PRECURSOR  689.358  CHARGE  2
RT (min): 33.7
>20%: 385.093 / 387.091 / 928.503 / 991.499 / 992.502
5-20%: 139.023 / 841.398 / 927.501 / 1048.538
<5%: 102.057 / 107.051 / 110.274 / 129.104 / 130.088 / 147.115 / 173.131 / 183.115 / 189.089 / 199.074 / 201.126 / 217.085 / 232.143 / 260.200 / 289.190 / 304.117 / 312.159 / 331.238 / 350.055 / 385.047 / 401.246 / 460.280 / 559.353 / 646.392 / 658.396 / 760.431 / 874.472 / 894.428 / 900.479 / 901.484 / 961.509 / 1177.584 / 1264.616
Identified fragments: y(1)+ at 147.115, y(2)+ at 260.200, y(3)+ at 331.238, y(4)+ at 460.280, y(5)+ at 559.353, y(7)+ at 760.431, y(8)+ at 874.472, y(9)+ at 961.509, y(10)+ at 1048.538, y(11)+ at 1177.584, y(12)+ at 1264.616, b(2)+ at 201.126, y(1)-H2O+ at 129.104, y(1)-NH3+ at 130.088, b(2)-H2O+ at 183.115, b(3)-H2O+ at 312.159, a(2)+ at 173.131, Imm-E at 102.057
Possible identities:
  ISESSNNSVEALK (confidence 99%)
Modified residues: none; Backbone bonds with an ion: 11 of 12; Protein: Carbamoyl phosphate synthase large chain (carB, A0ABS7V3S6); Location: 987-999; Observed mass: 1376.701 Da

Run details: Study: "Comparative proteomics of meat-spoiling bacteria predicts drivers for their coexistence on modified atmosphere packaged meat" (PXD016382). Sample conditions: material: bacterial cells; medium: meat simulation medium; time: exponential growth phase. The digest was prepared with trypsin. How were the spectra acquired? On Q Exactive HF-X, using HCD.